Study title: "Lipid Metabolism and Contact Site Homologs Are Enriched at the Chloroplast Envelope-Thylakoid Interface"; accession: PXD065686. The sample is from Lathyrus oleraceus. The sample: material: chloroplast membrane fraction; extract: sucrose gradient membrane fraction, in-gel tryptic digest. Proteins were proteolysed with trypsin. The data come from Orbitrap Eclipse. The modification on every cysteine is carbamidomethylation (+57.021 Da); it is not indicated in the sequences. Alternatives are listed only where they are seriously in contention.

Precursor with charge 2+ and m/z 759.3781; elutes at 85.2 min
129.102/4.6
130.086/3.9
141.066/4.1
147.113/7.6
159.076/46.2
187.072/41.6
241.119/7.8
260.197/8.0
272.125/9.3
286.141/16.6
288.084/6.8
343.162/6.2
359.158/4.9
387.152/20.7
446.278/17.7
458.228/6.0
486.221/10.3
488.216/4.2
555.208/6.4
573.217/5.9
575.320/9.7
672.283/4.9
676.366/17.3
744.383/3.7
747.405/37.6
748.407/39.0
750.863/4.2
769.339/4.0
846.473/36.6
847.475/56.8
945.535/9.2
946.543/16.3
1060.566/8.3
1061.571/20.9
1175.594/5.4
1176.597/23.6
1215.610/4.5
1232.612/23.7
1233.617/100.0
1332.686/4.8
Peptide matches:
1) DAVGN(+0.98)DVVATEWLK (0.99)
PTMs: deamidation on N5 | Matched intensity: 54% | Backbone bonds with an ion: 12 of 13 | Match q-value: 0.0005 | Order not shown by the fragments: D1-A2
Assignments:
129.102/4.6 = y1-H2O
130.086/3.9 = y1-NH3
141.066/4.1 = unassigned
147.113/7.6 = y1
159.076/46.2 = a2
187.072/41.6 = b2
241.119/7.8 = unassigned
260.197/8.0 = y2
272.125/9.3 = internal VGN(+0.98)
286.141/16.6 = b3
288.084/6.8 = internal GN(+0.98)D
343.162/6.2 = b4
359.158/4.9 = unassigned
387.152/20.7 = internal VGN(+0.98)D
446.278/17.7 = y3
458.228/6.0 = unassigned
486.221/10.3 = unassigned
488.216/4.2 = internal ATEW
555.208/6.4 = b6-H2O
573.217/5.9 = b6
575.320/9.7 = y4
672.283/4.9 = b7
676.366/17.3 = y5
744.383/3.7 = unassigned
747.405/37.6 = y6
748.407/39.0 = unassigned
750.863/4.2 = precursor-NH3++
769.339/4.0 = unassigned
846.473/36.6 = y7
847.475/56.8 = unassigned
945.535/9.2 = y8
946.543/16.3 = unassigned
1060.566/8.3 = y9
1061.571/20.9 = unassigned
1175.594/5.4 = y10
1176.597/23.6 = unassigned
1215.610/4.5 = unassigned
1232.612/23.7 = y11
1233.617/100.0 = unassigned
1332.686/4.8 = unassigned